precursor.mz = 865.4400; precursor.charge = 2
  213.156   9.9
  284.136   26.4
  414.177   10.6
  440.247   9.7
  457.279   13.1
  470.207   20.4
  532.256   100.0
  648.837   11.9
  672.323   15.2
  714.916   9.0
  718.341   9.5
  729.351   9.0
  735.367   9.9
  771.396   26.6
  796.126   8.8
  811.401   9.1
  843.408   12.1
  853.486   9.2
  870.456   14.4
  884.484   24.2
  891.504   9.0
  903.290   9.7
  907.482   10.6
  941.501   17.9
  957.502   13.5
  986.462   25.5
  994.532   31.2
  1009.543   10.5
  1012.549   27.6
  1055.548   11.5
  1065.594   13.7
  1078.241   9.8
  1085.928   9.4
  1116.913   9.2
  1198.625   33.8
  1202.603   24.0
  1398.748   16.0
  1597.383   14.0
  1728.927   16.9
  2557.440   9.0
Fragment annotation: y4+ (532.256) | y5+ (718.341) | b2+ (213.156) | b8+ (771.396) | b9+ (884.484) | b10+ (941.501) | b11+ (1012.549) | b12+ (1198.625) | b11-H2O+ (994.532)
Top hit: IVSGQSAQLGAWPWMV
P(correct): 90%
Other contenders: -
Modified residues: none | Calculated mass: 1728.8658 Da | Error: -0.2 ppm | Bond coverage: 6 of 15 | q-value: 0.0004 | Neutral mass: 1728.865 Da | Order not shown by the fragments: I1-V2, S3-Q8, P13-V16

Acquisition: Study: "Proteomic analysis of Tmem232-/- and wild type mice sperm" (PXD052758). Species of origin: Mus musculus. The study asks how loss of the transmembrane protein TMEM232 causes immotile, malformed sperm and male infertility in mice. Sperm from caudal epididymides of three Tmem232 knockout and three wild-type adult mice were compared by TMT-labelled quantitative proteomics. The sample: material: sperm from caudal epididymis; time: 8 weeks old; multiplexed genotypes: Tmem232 knockout and wild type. The enzyme used for digestion was trypsin. The mass spectrometer was timsTOF Pro. Multiply charged fragments may be listed at their singly charged m/z, since the data were charge-deconvoluted.